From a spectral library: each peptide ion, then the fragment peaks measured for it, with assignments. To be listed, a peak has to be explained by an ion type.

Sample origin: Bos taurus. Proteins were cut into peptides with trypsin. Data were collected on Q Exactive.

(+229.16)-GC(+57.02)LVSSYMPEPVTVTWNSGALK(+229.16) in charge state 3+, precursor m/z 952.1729
133.043 32 immonium C(cam); 136.076 70 immonium Y; 159.091 59 immonium W; 230.170 100 tag ion; 280.165 51 internal PVT-H2O; 298.176 24 internal PVT;
376.276 99 y1; 489.359 34 y2; 560.305 16 b3; 560.395 15 y3; 617.419 34 y4; 659.374 23 b4;
704.451 39 y5; 746.414 18 b5; 815.436 16 b6-H2O; 818.496 35 y6; 833.438 31 b6; 996.502 50 b7;
1004.573 24 y7; 1105.621 35 y8; 1127.543 70 b8; 1353.634 32 b10
Confidence in the match: 99%

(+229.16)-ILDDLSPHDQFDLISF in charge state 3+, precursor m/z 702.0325
101.071 2 immonium Q; 110.071 13 immonium H; 120.081 77 immonium F; 166.086 100 y1; 173.128 4 internal LS-CO; 201.123 8 internal LS;
230.169 17 tag ion; 235.110 7 y2-H2O; 235.117 9 internal PH; 244.092 4 internal DQ; 253.093 6 internal HD; 253.118 72 y2;
315.258 5 a1; 343.254 12 b1; 350.145 15 internal PHD; 437.178 3 internal SPHD; 456.336 5 b2; 478.202 5 internal PHDQ;
560.813 13 b8^2; 571.365 12 b3; 609.318 4 b9-H2O^2; 618.327 26 b9^2; 673.347 3 b10-H2O^2; 682.356 28 b10^2;
686.392 38 b4; 740.299 18 internal PHDQFD; 755.893 9 b11^2; 799.475 19 b5; 804.392 7 b12-H2O^2; 804.892 12 b12-NH3^2;
813.404 88 b12^2; 858.507 4 a6; 868.498 11 b6-H2O; 869.949 11 b13^2; 886.508 45 b6; 1235.638 2 b9
Confidence in the match: 99%

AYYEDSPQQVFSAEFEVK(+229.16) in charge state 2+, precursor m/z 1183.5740
101.071 10 immonium Q; 120.081 15 immonium F; 136.076 88 immonium Y; 207.113 21 a2; 226.118 46 internal PQ; 230.170 100 tag ion;
235.108 20 b2; 265.118 13 internal YE-CO; 293.114 16 internal YE; 299.139 8 internal YY-CO; 327.132 8 internal YY; 354.177 46 internal PQQ;
376.276 94 y1; 408.139 15 internal YED; 453.248 13 internal PQQV; 475.345 34 y2; 604.388 25 y3; 751.458 29 y4;
880.499 21 y5; 951.538 22 y6; 1038.568 41 y7; 1185.634 66 y8; 1637.889 20 y12
Confidence in the match: 99%